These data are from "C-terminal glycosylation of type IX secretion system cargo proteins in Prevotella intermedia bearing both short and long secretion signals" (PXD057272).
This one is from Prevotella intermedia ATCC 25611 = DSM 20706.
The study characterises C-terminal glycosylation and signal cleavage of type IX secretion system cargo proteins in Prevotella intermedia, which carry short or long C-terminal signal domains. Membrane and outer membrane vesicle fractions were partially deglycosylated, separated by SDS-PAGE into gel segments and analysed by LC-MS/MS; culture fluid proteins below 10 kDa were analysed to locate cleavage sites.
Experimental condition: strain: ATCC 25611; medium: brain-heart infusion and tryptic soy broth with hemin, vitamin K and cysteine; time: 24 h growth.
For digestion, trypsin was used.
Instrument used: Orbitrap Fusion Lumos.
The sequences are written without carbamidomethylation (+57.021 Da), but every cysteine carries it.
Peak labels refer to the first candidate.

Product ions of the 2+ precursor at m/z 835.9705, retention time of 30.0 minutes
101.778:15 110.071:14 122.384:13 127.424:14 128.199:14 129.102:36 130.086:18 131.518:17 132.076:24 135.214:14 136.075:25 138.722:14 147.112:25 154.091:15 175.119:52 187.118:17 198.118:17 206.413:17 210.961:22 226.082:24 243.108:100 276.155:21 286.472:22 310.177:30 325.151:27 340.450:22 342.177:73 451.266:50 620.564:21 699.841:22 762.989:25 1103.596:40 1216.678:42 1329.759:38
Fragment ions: y_1 +K = 147.11, y_2 +E = 276.16, y_9 = 1103.60, y_10 +L = 1216.68, y_11 +I = 1329.76, b_2 +NQ = 243.11, b_3 +V = 342.18, y_1-18 = 129.10, y_1-17 = 130.09, b_2-17 = 226.08, b_3-17 = 325.15
Call: NQVILDIEVDKKEK
Confidence: 90%
Mods: none; Precursor mass error: +0.8 ppm; Intensity explained: 47%; Bonds covered: 6 of 13; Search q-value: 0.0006; Order not shown by the fragments: N1-Q2, D6-K12